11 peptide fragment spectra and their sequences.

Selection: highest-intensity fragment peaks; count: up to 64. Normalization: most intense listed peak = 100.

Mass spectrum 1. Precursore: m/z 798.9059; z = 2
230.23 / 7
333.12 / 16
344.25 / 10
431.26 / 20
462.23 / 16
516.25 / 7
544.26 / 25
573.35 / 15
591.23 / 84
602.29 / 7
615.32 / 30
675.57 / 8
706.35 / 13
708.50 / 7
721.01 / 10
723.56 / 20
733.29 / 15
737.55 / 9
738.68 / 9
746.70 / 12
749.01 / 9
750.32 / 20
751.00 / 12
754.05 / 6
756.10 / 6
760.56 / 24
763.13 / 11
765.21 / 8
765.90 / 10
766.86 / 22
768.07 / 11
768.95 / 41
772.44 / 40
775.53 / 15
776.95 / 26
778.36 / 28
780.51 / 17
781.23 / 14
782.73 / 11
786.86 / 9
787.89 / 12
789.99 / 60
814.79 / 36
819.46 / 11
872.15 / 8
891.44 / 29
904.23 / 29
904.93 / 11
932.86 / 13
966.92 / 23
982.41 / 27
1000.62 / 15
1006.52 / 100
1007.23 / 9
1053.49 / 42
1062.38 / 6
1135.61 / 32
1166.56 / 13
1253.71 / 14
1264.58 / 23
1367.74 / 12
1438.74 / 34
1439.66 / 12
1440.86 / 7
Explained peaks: 333.12 is y3 +TGR, 462.23 is y4 +E, 591.23 is y5 +E, 706.35 is y6 +D, 819.46 is y7 +L, 982.41 is y8 +Y, 1053.49 is y9 +A, 1166.56 is y10 +I, 1253.71 is y11 +S, 344.25 is b1 +[TMT6plex]-N, 431.26 is b2 +S, 544.26 is b3 +I, 615.32 is b4 +A, 778.36 is b5 +Y, 891.44 is b6 +L, 1006.52 is b7 +D, 1135.61 is b8 +E, 1264.58 is b9 +E, 516.25 is a3, 750.32 is a5, 789.99 is precursor-H2O++
Rank 1: [TMT6plex]-NSIAYLDEETGR
How sure: 0.99
Precursor neutral mass: 1595.797 Da

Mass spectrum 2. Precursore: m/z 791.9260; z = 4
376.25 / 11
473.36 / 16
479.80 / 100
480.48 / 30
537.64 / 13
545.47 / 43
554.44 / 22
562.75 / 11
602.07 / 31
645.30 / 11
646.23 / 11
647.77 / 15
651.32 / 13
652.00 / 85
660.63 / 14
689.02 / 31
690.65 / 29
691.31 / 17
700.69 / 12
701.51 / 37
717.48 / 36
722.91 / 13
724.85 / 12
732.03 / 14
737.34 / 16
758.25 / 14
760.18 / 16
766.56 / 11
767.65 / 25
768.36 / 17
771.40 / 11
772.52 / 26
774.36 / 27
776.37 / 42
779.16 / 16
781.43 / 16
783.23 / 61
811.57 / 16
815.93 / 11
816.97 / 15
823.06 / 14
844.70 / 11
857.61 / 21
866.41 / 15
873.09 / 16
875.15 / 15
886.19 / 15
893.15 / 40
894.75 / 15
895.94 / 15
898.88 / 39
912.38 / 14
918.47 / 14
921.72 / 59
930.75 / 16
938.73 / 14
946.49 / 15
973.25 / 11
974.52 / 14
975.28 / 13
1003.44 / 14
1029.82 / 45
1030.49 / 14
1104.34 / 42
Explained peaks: 376.25 is y1 +K[TMT6plex], 479.80 is y4++ +PQK[TMT6plex], 545.47 is y5++ +M, 602.07 is y6++ +L, 689.02 is y8++ +SS, 717.48 is y9++ +G, 811.57 is y11++ +ST, 893.15 is y12++ +Y, 1029.82 is y15++ +SDA, 772.52 is b11++, 815.93 is b12++ +S, 938.73 is b15++ +TGS, 1104.34 is b18++ +SLM, 866.41 is b5 or b13++
Rank 1: [TMT6plex]-EFNFVQLSDAYSTGSSLMPQK[TMT6plex]K[TMT6plex]
How sure: 0.99
Precursor neutral mass: 3163.675 Da

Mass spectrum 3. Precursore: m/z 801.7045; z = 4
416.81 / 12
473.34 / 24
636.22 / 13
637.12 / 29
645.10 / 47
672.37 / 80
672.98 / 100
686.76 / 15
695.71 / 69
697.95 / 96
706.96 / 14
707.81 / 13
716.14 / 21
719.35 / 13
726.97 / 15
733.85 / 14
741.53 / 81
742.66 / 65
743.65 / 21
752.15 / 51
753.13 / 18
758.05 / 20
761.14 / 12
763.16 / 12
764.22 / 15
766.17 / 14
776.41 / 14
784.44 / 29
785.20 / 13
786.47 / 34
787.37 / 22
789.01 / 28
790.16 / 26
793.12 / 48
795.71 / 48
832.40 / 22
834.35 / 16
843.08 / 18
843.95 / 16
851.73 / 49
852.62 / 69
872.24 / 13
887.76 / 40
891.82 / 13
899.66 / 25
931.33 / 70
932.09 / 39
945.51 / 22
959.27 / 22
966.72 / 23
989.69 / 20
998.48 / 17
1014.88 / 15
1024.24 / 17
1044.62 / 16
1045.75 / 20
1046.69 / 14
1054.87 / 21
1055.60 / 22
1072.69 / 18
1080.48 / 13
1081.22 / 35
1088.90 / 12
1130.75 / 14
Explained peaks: 795.71 is y12++, 887.76 is y14++ +AI, 931.33 is y15++ +S, 966.72 is y16++ +A, 719.35 is b5, 832.40 is b6 +I, 945.51 is b7 +L, 1044.62 is b8 +V, 851.73 is b15++, 1055.60 is y7-H2O, 473.34 is b3-H2O or b7++, 645.10 is y16+++ or y9++
Rank 1: [TMT6plex]-FGGIDILVNNASAISLTNTLETPTK[TMT6plex]R
How sure: 0.90
Precursor neutral mass: 3202.789 Da

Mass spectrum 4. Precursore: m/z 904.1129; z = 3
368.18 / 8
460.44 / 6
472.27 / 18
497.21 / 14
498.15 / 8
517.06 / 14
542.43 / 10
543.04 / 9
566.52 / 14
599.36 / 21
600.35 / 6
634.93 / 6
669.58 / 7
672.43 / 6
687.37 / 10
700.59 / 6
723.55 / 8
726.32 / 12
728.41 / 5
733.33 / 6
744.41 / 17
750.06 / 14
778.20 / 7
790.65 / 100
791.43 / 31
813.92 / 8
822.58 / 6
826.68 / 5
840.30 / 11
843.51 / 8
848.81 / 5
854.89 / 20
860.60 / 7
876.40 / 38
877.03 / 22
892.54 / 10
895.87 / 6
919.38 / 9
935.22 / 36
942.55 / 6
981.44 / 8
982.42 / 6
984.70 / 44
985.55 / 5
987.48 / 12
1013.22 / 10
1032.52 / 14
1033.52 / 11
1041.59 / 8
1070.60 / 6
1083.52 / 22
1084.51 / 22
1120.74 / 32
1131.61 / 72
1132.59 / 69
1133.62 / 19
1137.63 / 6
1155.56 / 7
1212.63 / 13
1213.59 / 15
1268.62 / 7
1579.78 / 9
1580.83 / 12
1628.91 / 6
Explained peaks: 599.36 is y7, 728.41 is y8 +E, 1083.52 is y11 +PEE, 542.43 is y11++, 1212.63 is y12 +E, 1579.78 is y17, 790.65 is y17++, 919.38 is b5, 1032.52 is b6 +I, 1131.61 is b7 +V, 566.52 is b7++, 750.06 is b12++, 472.27 is b2-H2O, 840.30 is y18++ or y9-NH3, 600.35 is y7 M+1, 1033.52 is b6 M+1
Rank 1: [TMT6plex]-YPDQWIVPGGGVEPEEEPGGAAAR
How sure: 0.90
Precursor neutral mass: 2709.317 Da

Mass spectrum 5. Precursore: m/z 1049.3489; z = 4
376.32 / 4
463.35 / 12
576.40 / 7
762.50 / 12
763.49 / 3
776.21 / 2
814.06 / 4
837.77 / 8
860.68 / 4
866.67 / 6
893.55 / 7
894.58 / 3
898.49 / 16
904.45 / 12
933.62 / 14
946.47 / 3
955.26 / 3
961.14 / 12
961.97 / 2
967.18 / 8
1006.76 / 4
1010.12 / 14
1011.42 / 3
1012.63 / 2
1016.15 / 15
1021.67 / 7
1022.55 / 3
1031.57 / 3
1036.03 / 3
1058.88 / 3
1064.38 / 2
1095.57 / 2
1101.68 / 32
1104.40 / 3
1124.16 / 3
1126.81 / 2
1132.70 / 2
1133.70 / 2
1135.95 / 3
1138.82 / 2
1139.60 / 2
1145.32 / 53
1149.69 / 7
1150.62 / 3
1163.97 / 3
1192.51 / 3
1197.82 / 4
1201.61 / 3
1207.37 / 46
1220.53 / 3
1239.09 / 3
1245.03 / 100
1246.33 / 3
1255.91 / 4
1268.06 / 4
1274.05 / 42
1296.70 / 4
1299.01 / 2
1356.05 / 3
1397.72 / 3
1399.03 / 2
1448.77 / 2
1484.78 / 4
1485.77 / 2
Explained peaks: 376.32 is y1 +K[TMT6plex], 463.35 is y2 +S, 576.40 is y3 +I, 762.50 is y4 +W, 893.55 is y5 +M, 1021.67 is y6 +Q, 1149.69 is y7 +Q, 1296.70 is y8 +F, 1397.72 is y9 +T, 1484.78 is y10 +S, 1163.97 is b17++, 1255.91 is b19++ +LA, 1356.05 is b21++ +SL, 904.45 is b21+++, 933.62 is b22+++ +S, 1016.15 is b24+++ +TF, 1101.68 is b26+++ +QQ, 1145.32 is b27+++ +M, 1207.37 is b28+++ +W, 1245.03 is b29+++ +I, 1274.05 is b30+++ +S, 961.14 is b23-H2O+++, 1010.12 is b24-H2O+++, 763.49 is y4 M+1, 894.58 is y5 M+1, 1022.55 is y6 M+1, 1150.62 is y7 M+1, 1485.77 is y10 M+1
Rank 1: [TMT6plex]-IIAPPERK[TMT6plex]YSVWIGGSILASLSTFQQMWISK[TMT6plex]
How sure: 0.99
Precursor neutral mass: 4193.366 Da

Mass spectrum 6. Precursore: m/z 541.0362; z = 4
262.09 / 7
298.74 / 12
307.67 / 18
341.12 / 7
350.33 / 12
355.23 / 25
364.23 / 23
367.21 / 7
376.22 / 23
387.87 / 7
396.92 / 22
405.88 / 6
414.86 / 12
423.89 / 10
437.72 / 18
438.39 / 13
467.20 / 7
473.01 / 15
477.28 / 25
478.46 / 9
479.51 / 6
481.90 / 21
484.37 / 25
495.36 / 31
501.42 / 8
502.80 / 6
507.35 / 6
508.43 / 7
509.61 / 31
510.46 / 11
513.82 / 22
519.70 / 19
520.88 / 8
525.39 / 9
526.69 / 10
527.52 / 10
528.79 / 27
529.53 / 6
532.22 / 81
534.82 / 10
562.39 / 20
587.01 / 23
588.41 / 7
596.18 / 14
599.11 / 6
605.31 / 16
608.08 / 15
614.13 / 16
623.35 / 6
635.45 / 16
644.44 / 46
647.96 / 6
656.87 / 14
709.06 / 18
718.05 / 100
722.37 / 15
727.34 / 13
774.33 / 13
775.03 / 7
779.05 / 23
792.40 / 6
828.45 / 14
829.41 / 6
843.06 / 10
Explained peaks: 376.22 is y1 +K[TMT6plex], 477.28 is y2 +T, 605.31 is y3 +Q, 587.01 is y8++, 644.44 is y9++ +D, 718.05 is y10++ +F, 774.33 is y11++ +L, 367.21 is b1 +[TMT6plex]-H, 307.67 is b3++ +C[Carbamidomethyl]S, 727.34 is b4 +L, 364.23 is b4++, 437.72 is b5++ +F, 495.36 is b6++ +D, 656.87 is b9++ +VSH, 722.37 is b10++ +M, 779.05 is b11++ +L, 843.06 is b12++ +Q, 596.18 is b3-H2O or b13+++, 478.46 is y2 M+1
Rank 1: [TMT6plex]-HC[Carbamidomethyl]SLFDVSHMLQTK[TMT6plex]
How sure: 0.99
Precursor neutral mass: 2160.116 Da

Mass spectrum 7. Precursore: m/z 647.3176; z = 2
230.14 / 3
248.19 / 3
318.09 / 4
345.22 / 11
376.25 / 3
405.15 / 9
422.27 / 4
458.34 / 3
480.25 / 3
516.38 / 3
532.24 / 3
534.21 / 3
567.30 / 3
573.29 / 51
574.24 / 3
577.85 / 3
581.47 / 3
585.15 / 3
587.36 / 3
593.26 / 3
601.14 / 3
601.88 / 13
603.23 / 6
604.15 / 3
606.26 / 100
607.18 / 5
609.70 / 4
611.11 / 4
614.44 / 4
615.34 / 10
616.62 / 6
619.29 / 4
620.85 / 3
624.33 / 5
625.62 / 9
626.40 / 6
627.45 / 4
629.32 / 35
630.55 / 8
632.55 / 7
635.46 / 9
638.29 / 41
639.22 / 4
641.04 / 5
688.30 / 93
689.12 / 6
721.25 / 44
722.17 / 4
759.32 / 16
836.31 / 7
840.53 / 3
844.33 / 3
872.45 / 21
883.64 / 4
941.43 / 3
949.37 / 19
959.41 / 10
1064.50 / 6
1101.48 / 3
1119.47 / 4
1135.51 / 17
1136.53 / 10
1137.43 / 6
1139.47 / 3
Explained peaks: 422.27 is y3 +SC[Carbamidomethyl]R, 606.26 is y5 +AL, 721.25 is y6 +D, 836.31 is y7 +D, 949.37 is y8 +L, 345.22 is b1 +[TMT6plex]-D, 458.34 is b2 +L, 573.29 is b3 +D, 688.30 is b4 +D, 759.32 is b5 +A, 872.45 is b6 +L, 959.41 is b7 +S, 1119.47 is b8 +C[Carbamidomethyl], 318.09 is y2-NH3, 405.15 is y3-NH3, 941.43 is b7-H2O, 1101.48 is b8-H2O, 638.29 is precursor-H2O++, 574.24 is b3 M+1, 607.18 is y5 M+1, 689.12 is b4 M+1, 722.17 is y6 M+1
Rank 1: [TMT6plex]-DLDDALSC[Carbamidomethyl]R
How sure: 0.99
Precursor neutral mass: 1292.621 Da

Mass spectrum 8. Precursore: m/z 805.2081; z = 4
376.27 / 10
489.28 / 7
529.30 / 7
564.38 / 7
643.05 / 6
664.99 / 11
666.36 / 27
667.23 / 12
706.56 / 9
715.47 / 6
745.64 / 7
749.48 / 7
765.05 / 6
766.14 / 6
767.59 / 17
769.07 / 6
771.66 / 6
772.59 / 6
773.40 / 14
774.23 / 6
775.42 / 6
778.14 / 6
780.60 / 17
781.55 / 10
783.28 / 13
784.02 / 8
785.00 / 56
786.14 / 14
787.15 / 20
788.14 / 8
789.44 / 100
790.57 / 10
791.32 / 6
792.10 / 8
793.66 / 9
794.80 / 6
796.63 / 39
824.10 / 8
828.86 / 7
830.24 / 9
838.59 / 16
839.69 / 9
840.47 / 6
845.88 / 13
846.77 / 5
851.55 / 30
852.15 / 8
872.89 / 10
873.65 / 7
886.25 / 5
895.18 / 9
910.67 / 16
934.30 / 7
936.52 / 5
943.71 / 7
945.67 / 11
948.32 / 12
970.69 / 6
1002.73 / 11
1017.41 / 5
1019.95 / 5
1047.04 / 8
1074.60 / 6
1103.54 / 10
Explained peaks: 376.27 is y1 +K[TMT6plex], 489.28 is y2 +L, 838.59 is y10++, 895.18 is y11++ +L, 945.67 is y12++ +T, 1002.73 is y13++ +N, 1103.54 is y15++ +NS, 851.55 is y18+++ +PSY, 529.30 is b3 +[TMT6plex]-SIV, 666.36 is b4 +H, 564.38 is b8++, 664.99 is b10++ +SN, 943.71 is b15++, 910.67 is b20+++, 948.32 is b21+++ +L, 706.56 is b11-H2O++, 667.23 is b4 M+1
Rank 1: [TMT6plex]-SIVHPSYNSNTLNNDIM[Oxidation]LIK[TMT6plex]LK[TMT6plex]
How sure: 0.99
Precursor neutral mass: 3216.803 Da

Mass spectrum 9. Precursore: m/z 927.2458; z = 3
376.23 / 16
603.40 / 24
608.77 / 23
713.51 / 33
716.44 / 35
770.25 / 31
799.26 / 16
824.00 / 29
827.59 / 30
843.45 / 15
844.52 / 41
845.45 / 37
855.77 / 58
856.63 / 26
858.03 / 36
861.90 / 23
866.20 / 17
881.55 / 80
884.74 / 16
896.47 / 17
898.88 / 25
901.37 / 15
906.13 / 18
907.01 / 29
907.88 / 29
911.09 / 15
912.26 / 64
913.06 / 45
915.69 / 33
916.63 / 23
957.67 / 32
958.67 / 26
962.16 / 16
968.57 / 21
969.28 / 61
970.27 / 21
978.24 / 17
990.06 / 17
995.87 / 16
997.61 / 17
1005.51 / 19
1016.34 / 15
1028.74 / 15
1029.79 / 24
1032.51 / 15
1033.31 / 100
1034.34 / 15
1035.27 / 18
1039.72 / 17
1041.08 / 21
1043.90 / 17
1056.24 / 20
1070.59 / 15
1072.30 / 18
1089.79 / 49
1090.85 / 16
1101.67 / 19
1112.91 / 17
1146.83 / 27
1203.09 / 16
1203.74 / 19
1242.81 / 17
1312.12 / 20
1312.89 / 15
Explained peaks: 376.23 is y1 +K[TMT6plex], 603.40 is y3 +NL, 716.44 is y4 +L, 844.52 is y5 +Q, 957.67 is y6 +L, 1070.59 is y7 +L, 1112.91 is y19++, 1005.51 is b8, 713.51 is b12++, 770.25 is b13++ +I, 855.77 is b15++ +GN, 912.26 is b16++ +L, 968.57 is b17++ +L, 1032.51 is b18++ +Q, 1203.09 is b21++ +LNL, 827.59 is y5-NH3
Rank 1: [TMT6plex]-GRLPPGPTPLPIIGNLLQLNLK[TMT6plex]
How sure: 0.99
Precursor neutral mass: 2778.716 Da

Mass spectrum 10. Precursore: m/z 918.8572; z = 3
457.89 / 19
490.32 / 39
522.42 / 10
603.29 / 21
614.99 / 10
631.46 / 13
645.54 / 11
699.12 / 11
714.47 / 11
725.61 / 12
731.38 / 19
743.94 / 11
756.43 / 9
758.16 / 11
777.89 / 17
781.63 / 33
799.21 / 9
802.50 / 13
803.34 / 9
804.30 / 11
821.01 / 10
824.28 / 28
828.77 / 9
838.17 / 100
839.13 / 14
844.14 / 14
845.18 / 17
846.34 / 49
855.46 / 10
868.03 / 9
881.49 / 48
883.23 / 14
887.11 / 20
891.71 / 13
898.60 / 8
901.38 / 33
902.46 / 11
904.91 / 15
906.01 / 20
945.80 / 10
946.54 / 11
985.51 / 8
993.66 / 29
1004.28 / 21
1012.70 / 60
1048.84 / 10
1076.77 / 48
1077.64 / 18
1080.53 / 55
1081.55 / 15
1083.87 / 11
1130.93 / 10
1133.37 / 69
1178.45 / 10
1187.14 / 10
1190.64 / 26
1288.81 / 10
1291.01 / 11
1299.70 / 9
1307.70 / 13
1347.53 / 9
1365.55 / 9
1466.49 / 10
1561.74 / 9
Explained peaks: 490.32 is y2 +NK[TMT6plex], 603.29 is y3 +I, 731.38 is y4 +Q, 846.34 is y5 +D, 993.66 is y6 +F, 1080.53 is y7 +S, 1307.70 is y9 +NL, 457.89 is b4++, 522.42 is b5++ +E, 1190.64 is b6 +F, 1561.74 is b10, 781.63 is b10++, 838.17 is b11++ +L, 881.49 is b12++ +S, 1012.70 is b14++ +FD, 1076.77 is b15++ +Q, 1133.37 is b16++ +I, 645.54 is b7++ or y9-H2O++, 1081.55 is y7 M+1
Rank 1: [TMT6plex]-IK[TMT6plex]VDEFVTGNLSFDQINK[TMT6plex]
How sure: 0.99
Precursor neutral mass: 2753.550 Da

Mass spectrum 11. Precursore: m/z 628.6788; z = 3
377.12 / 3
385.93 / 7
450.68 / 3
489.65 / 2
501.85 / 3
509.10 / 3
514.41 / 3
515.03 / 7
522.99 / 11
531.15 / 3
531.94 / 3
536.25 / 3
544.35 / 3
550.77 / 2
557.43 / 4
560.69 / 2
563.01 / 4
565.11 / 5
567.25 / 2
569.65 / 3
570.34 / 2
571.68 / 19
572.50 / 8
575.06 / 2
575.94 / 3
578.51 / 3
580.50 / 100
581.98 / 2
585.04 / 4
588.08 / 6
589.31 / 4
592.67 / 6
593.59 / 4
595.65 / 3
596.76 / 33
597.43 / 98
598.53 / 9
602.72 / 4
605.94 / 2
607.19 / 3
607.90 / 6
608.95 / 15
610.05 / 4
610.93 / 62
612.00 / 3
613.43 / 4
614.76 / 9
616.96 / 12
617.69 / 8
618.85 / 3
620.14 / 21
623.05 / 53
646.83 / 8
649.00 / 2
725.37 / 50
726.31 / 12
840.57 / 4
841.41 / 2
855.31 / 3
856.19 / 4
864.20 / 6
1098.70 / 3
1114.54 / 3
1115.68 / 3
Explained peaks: 588.08 is y6, 725.37 is y7 +H, 580.50 is b7++, 855.31 is b13++, 571.68 is b7-NH3++ or b7-H2O++, 726.31 is y7 M+1
Rank 1: [TMT6plex]-RRVEHHDHAVVSGR
How sure: 0.98
Precursor neutral mass: 1883.015 Da

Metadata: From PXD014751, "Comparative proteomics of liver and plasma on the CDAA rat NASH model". The sample was taken from Rattus norvegicus. Recorded for this sample: strain: Han Wistar (RjHan:WI); time: 12 weeks on diet; diet: CDAA and CSAA animals mixed in one TMT plex. Digestion: trypsin. Precursors were fragmented using CID; instrument: Orbitrap Fusion Lumos. Fragments were measured at unit resolution, so match them within 0.5 m/z.